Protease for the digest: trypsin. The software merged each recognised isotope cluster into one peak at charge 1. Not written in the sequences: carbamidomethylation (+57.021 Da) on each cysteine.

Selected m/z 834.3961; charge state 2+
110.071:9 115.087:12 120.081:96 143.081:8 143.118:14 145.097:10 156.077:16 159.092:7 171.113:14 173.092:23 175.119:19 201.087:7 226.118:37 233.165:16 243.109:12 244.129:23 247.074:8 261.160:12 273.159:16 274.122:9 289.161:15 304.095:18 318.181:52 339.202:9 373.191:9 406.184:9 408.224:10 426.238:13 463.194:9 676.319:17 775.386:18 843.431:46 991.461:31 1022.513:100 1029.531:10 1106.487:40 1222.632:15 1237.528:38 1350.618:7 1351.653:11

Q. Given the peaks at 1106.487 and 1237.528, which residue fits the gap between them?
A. The residue mass of methionine (M) is 131.040, which matches the gap of 131.041.

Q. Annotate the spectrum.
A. 175.12: y1 +R, 289.16: y2 +N, 676.32: y5 +CNI, 775.39: y6 +V, 991.46: y8 +SE, 1106.49: y9 +D, 1237.53: y10 +M, 1350.62: y11 +L, 171.11: b2 +GL, 318.18: b3 +F, 143.12: a2, 233.17: LF-28 internal, 247.07: MD internal, 261.16: LF internal, 120.08: immonium F

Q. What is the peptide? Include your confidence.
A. GLFLMDSEVCNINR [secure, 99%]

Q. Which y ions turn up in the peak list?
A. y1, y2, y5, y6, y8, y9, y10 and y11.